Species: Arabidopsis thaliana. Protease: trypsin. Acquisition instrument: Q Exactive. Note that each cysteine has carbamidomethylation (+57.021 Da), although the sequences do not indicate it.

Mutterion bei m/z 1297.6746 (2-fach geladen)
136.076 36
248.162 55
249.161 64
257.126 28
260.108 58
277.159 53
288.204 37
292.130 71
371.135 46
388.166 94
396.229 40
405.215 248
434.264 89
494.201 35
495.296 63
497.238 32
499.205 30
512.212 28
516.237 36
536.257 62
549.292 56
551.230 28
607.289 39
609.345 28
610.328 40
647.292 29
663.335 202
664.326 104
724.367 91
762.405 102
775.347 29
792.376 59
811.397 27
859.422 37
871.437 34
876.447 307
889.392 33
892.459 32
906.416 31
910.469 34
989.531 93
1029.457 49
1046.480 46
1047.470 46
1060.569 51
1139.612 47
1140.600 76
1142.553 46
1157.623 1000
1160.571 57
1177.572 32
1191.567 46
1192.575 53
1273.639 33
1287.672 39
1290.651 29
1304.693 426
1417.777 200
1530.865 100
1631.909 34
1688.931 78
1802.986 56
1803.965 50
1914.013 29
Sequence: LYQMQQNGTLLFPAINVNDSVTK
Confidence: near certain, 99%
Modified residues: none
Theoretical neutral mass: 2593.3210 Da
Intensity explained: 82%
Backbone bonds with an ion: 18 of 22
Residues the ladder does not order: L1-Y2, S20-V21, T22-K23
Assigned peaks: y2 +TK = 248.162; y4 +SV = 434.264; y5 +D = 549.292; y6 +N = 663.335; y7 +V = 762.405; y8 +N = 876.447; y9 +I = 989.531; y10 +A = 1060.569; y11 +P = 1157.623; y12 +F = 1304.693; y13 +L = 1417.777; y14 +L = 1530.865; y15 +T = 1631.909; y16 +G = 1688.931; y17 +N = 1802.986; b2 +LY = 277.159; b3 +Q = 405.215; b4 +M = 536.257; b6 +QQ = 792.376; b7 +N = 906.416; b10 +GTL = 1177.572; b11 +L = 1290.651; y8-17 = 859.422; y11-18 = 1139.612; y11-17 = 1140.600; y12-17 = 1287.672; b5-17 = 647.292; b6-17 = 775.347; b7-17 = 889.392; b9-18 = 1046.480; b9-17 = 1047.470; b11-17 = 1273.639; b17-18 = 1914.013; a2 = 249.161; internal QQ = 257.126; internal QM = 260.108; internal YQ = 292.130; internal QMQ = 388.166; internal PAIN = 396.229; internal PAINV = 495.296; internal YQMQ = 551.230; imm Y = 136.076